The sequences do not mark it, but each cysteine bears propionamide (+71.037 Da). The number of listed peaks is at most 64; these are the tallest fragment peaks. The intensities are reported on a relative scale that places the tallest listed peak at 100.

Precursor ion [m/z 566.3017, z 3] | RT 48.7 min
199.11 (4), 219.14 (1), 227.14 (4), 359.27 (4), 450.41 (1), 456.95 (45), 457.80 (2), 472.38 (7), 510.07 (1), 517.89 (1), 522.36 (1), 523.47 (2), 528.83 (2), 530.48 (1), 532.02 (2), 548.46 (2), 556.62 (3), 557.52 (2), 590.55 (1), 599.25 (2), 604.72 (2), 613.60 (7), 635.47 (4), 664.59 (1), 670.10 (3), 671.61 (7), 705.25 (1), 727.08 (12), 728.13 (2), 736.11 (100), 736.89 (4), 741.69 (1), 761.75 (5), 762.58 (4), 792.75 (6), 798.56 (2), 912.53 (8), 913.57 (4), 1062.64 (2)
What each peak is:
359.27  y3 +ALR
472.38  y4 +L
635.47  y5 +Y
456.95  y7^2 +DY
671.61  y11^2
736.11  y12^2 +E
792.75  y13^2 +I
227.14  b2 +LI
670.10  b11^2
727.08  y12-18^2
ID: LIEDNKADYYLALR
Estimated confidence: 0.99
Modified residues: none
Precursor mass error: +0.0 ppm
Intensity explained: 73%
Measured neutral mass: 1695.883 Da
Residues whose order the peaks leave open: D4-A7, D8-Y9, A12-R14

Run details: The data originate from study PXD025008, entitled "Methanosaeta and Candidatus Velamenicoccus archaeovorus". Metaproteomics of a methanogenic limonene-degrading enrichment culture containing Methanosaeta and the Omnitrophica (OP3) epibiont Candidatus Velamenicoccus archaeovorus, to study its predatory metabolism. Two replicate cultures were split by differential centrifugation into three cell fractions (10kS cells, 100S aggregates, 100S cells), each separated by SDS-PAGE into 10 gel slices. Sample conditions: run type: fraction series; organism: Methanosaeta and Candidatus Velamenicoccus archaeovorus (enrichment culture); material: cells; medium: methanogenic medium with limonene as carbon source; extract: 10 000 S pellet (10kS cells); fraction: gel slice 02. Digestion was done with trypsin. Spectra were recorded on LTQ Orbitrap Velos using CID fragmentation. MS2 resolution: low (0.5 m/z tolerance).